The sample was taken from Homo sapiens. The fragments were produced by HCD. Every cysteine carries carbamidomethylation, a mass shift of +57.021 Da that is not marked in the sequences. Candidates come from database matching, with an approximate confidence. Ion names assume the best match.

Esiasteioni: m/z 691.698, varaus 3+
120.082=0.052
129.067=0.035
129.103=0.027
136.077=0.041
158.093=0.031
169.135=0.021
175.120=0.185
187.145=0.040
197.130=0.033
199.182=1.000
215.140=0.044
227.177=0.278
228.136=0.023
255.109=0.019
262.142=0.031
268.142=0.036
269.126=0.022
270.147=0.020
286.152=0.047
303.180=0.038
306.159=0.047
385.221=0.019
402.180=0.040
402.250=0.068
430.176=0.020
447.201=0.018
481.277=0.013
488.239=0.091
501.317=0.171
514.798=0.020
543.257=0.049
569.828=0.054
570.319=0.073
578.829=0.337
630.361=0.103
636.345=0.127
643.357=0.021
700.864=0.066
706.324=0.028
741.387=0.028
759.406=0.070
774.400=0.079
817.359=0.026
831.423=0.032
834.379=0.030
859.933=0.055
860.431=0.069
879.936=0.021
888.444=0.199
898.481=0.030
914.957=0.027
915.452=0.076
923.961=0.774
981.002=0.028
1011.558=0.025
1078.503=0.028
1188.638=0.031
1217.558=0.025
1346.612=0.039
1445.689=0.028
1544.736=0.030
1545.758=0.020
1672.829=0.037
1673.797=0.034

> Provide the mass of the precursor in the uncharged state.
Taking the proton mass 1.00728 off the m/z and then multiplying by 3 gives 2072.072 Da.

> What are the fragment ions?
F immonium at 120.082; int(AG) at 129.067; y1-17 at 158.093; y1 at 175.120; a2 at 199.182; b2 at 227.177; int(VQ) at 228.136; y2-17 at 286.152; y2 at 303.180; y3-17 at 385.221; y3 at 402.250; y4 at 501.317; y8^2 at 514.798; y9-18^2 at 569.828; y9-17^2 at 570.319; y9^2 at 578.829; y5 at 630.361; y10^2 at 636.345; y11^2 at 700.864; y6-18 at 741.387; y6 at 759.406; y12^2 at 774.400; y13^2 at 831.423; y14^2 at 859.933; y14^2 M+1 at 860.431; y15-17^2 at 879.936; y15^2 at 888.444; y7-17 at 898.481; y16-18^2 at 914.957; y16-17^2 at 915.452; y16^2 at 923.961; y8-17 at 1011.558

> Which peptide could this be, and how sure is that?
LIAGGNFEDQLREEVVQR
Assignment confidence: secure, 99%

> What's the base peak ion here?
You are looking at a2 at m/z 199.182, which corresponds to the first 2 residues (LI), charge 1+, minus CO.

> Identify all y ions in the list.
y1, y2, y3, y4, y5, y6, y8, y9, y10, y11, y12, y13, y14, y15 and y16.